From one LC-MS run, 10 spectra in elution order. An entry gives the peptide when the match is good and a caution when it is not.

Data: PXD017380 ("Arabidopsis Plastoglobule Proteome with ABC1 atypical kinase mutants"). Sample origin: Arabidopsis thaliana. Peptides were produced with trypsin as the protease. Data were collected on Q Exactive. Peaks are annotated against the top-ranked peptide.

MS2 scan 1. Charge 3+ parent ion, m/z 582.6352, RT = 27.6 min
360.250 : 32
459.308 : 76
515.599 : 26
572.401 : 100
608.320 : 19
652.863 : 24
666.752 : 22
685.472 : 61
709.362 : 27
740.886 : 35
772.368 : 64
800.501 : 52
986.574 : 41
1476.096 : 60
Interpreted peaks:
| m/z | ion |
|---|---|
| 459.308 | y3 +VK(+57.02)R |
| 685.472 | y5 +LL |
| 800.501 | y6 +D |
| 986.574 | y8 +GE |
| 772.368 | y13-H2O++ |
Putative peptide: ALQEM(+15.99)GNGEDLLVK(+57.02)R
Confidence in the match: about even
Other candidates: none in contention

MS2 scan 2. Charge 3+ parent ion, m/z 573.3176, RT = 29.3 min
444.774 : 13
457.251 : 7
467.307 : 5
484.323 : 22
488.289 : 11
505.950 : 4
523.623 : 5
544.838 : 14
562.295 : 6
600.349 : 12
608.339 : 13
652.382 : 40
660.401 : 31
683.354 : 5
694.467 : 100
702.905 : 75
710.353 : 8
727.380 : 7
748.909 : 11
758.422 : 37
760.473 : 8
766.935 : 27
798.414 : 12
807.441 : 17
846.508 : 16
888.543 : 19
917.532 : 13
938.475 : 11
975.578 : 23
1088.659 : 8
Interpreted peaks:
| m/z | ion |
|---|---|
| 484.323 | y4 |
| 694.467 | y6 +PL |
| 888.543 | y7 +H(+57.02) |
| 444.774 | y7++ |
| 975.578 | y8 +S |
| 488.289 | y8++ |
| 1088.659 | y9 +L |
| 544.838 | y9++ |
| 652.382 | y11++ +SQ |
| 702.905 | y12++ +T |
| 766.935 | y13++ +Q |
| 600.349 | y10-NH3++ |
| 758.422 | y13-NH3++ |
Putative peptide: NAQTSQLSH(+57.02)PLPVLR
Confidence in the match: highly likely
Other candidates: none in contention
Mass error: +2.2 ppm; Matched intensity: 69%; Order not shown by the fragments: N1-A2, S5-Q6, P10-L11, P12-R15

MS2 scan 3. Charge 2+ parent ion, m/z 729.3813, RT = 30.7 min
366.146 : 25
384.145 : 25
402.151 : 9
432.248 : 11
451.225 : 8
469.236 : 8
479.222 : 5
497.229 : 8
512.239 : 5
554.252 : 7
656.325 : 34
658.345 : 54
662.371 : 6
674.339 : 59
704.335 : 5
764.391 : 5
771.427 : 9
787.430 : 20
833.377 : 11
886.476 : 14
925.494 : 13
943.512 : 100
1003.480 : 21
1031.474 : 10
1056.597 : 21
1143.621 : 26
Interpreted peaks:
| m/z | ion |
|---|---|
| 432.248 | y4 |
| 674.339 | y6 +P(+15.99)E |
| 787.430 | y7 +I |
| 886.476 | y8 +V |
| 943.512 | y9 +G |
| 1056.597 | y10 +I |
| 1143.621 | y11 +S |
| 656.325 | y6-H2O |
| 925.494 | y9-H2O |
| 384.145 | b4-H2O |
| 497.229 | b5-H2O |
| 554.252 | b6-H2O |
Putative peptide: EGQSIGVIP(+15.99)EGIDK
Confidence in the match: more likely than not
Other candidates: none in contention

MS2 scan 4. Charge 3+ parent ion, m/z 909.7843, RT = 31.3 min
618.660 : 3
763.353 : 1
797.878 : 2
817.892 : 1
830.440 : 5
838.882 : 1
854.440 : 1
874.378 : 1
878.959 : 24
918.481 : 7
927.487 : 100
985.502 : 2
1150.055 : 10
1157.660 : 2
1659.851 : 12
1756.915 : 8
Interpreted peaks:
| m/z | ion |
|---|---|
| 1157.660 | y11 |
| 1659.851 | y17 |
| 830.440 | y17++ |
| 1756.915 | y18 +P |
| 878.959 | y18++ |
| 927.487 | y19++ +P |
| 1150.055 | y24++ |
| 874.378 | b9 |
| 918.481 | y19-H2O++ |
Putative peptide: EVSIGGESDPPPSSSGSGGDDKQIALLK
Confidence in the match: about even
Other candidates: none in contention

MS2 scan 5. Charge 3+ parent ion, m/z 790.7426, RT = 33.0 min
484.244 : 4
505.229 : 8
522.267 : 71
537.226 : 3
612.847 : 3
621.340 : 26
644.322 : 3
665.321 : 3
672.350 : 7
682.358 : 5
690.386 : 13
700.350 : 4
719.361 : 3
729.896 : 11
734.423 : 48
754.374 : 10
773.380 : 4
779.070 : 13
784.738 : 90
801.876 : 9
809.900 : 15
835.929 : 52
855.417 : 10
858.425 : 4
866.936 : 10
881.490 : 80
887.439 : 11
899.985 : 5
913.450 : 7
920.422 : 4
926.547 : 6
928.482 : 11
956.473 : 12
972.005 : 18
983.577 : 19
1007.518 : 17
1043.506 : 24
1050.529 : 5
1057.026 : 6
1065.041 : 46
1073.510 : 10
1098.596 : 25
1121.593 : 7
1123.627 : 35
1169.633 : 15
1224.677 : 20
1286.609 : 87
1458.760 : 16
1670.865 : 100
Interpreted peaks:
| m/z | ion |
|---|---|
| 522.267 | y4 |
| 621.340 | y5 +V |
| 734.423 | y6 +L |
| 881.490 | y7 +F |
| 1123.627 | y9 +GK(+57.02) |
| 1224.677 | y10 +T |
| 612.847 | y10++ |
| 1458.760 | y12 +SF |
| 729.896 | y12++ |
| 1670.865 | y14 +PD |
| 835.929 | y14++ |
| 899.985 | y15++ +K |
| 928.482 | y16++ +G |
| 972.005 | y17++ +S |
| 1007.518 | y18++ +A |
| 1065.041 | y19++ +D |
| 1121.593 | y20++ +L |
| 700.350 | b7 |
| 682.358 | b7-H2O |
| 1286.609 | b13-H2O |
| 809.900 | b15-H2O++ |
| 866.936 | b16-NH3++ |
| 784.738 | p-H2O+++ |
Putative peptide: QLDASGKPDSFTGK(+57.02)FLVPSYR
Confidence in the match: more likely than not
Other candidates: none in contention

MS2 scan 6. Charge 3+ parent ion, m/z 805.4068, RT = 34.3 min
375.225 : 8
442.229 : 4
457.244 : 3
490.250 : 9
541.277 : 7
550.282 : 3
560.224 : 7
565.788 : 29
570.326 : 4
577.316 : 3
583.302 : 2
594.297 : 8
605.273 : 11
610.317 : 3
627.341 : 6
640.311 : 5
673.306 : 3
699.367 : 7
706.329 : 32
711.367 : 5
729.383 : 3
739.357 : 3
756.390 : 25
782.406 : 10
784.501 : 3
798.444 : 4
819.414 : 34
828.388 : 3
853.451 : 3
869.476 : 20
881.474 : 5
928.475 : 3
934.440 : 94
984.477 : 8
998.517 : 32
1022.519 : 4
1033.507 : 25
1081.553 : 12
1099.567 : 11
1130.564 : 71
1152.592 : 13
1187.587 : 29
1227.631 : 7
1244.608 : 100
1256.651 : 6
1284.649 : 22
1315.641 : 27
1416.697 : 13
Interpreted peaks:
| m/z | ion |
|---|---|
| 375.225 | y3 +LDK |
| 490.250 | y4 +D |
| 605.273 | y5 +D |
| 706.329 | y6 +T |
| 819.414 | y7 +L |
| 934.440 | y8 +D |
| 1033.507 | y9 +V |
| 1130.564 | y10 +P |
| 565.788 | y10++ |
| 1187.587 | y11 +G |
| 594.297 | y11++ |
| 1244.608 | y12 +G |
| 1315.641 | y13 +A |
| 1416.697 | y14 +T |
| 1022.519 | y19++ |
| 442.229 | b5 |
| 627.341 | b6 +K(+57.02) |
| 756.390 | b7 +E |
| 869.476 | b8 +L |
| 998.517 | b9 +E |
| 1099.567 | b10 +T |
| 550.282 | b10++ |
| 1227.631 | b12 +AG |
| 1284.649 | b13 +G |
| 610.317 | b6-NH3 |
| 739.357 | b7-NH3 |
| 1081.553 | b10-H2O |
| 541.277 | b10-H2O++ |
| 1152.592 | b11-H2O |
| 1256.651 | a13 |
| 457.244 | int(AAK(+57.02)E) |
Putative peptide: AEVAAK(+57.02)ELETAGGPVDLTDDLDK
Confidence in the match: about even
Other candidates: AEVAAKE(+57.02)LETAGGPVDLTDDLDK [less likely]

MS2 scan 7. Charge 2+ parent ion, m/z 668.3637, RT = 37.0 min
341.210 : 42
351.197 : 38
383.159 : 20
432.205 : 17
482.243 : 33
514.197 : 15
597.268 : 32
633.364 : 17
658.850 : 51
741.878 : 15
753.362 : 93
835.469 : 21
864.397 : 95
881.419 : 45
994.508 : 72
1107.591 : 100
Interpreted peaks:
| m/z | ion |
|---|---|
| 351.197 | y3 +FGK |
| 482.243 | y4 +M |
| 597.268 | y5 +D |
| 753.362 | y7 +GV |
| 881.419 | y8 +Q |
| 994.508 | y9 +I |
| 1107.591 | y10 +L |
| 864.397 | y8-NH3 |
| 432.205 | y8-H2O++ |
| 835.469 | b8-H2O |
| 658.850 | p-H2O++ |
Putative peptide: QVLIQGVDMFGK as its M+1 isotope
Confidence in the match: almost certain
Other candidates: none in contention
Matched intensity: 85%; Order not shown by the fragments: Q1-V2, G6-V7, F10-K12

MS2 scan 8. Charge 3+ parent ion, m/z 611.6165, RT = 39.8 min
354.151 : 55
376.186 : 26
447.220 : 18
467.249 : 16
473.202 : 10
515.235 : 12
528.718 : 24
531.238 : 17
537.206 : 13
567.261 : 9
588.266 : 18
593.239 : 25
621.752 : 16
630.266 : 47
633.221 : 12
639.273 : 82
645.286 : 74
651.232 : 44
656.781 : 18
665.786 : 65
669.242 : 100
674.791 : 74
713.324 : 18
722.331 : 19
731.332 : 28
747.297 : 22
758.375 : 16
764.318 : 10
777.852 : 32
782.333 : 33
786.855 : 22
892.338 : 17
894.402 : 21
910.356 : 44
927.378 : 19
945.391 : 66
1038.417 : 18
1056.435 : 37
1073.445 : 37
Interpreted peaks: none
Putative peptide: no peptide assigned

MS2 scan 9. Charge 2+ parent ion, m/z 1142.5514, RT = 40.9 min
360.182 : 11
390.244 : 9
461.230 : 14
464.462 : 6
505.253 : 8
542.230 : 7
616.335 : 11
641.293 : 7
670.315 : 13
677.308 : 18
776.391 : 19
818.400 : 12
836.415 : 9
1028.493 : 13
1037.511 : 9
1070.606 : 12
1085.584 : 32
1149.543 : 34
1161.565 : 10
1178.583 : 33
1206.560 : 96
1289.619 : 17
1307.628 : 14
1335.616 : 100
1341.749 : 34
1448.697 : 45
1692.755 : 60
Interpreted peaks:
| m/z | ion |
|---|---|
| 505.253 | y5 |
| 677.308 | y7 +GS(+27.99) |
| 776.391 | y8 +V |
| 1149.543 | y11 +PFE |
| 1206.560 | y12 +G |
| 1335.616 | y13 +E |
| 1448.697 | y14 +I |
| 1692.755 | y16 +DE |
| 836.415 | b7 |
| 818.400 | b7-H2O |
Putative peptide: LTYTLDEIEGPFEVGS(+27.99)DGSVK
Confidence in the match: less likely
Other candidates: LTYTLDEIEGPFEVGSDGS(+27.99)VK [less likely]

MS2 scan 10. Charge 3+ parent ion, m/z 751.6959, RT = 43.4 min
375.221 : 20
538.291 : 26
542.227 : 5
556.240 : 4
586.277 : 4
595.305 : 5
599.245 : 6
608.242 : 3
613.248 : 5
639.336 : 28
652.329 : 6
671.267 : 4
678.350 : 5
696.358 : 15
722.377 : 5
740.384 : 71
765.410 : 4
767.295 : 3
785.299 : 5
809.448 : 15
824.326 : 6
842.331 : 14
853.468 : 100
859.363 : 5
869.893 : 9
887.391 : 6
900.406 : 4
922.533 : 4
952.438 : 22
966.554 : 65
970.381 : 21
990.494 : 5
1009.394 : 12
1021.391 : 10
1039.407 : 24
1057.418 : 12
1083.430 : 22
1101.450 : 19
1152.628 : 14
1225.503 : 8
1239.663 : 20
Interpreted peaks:
| m/z | ion |
|---|---|
| 375.221 | y3 +LDK |
| 538.291 | y4 +Y |
| 639.336 | y5 +T |
| 740.384 | y6 +T |
| 853.468 | y7 +L |
| 966.554 | y8 +L |
| 1152.628 | y9 +W |
| 1239.663 | y10 +S |
| 671.267 | b6 |
| 785.299 | b7 +N |
| 1101.450 | b10 +TQS |
| 722.377 | y6-H2O |
| 767.295 | b7-H2O |
| 1083.430 | b10-H2O |
Putative peptide: FSLPSDNTQSWLLTTYLDK plus an aluminium ion in place of three protons (+23.958 Da), site not determined
Confidence in the match: highly likely
Other candidates: none in contention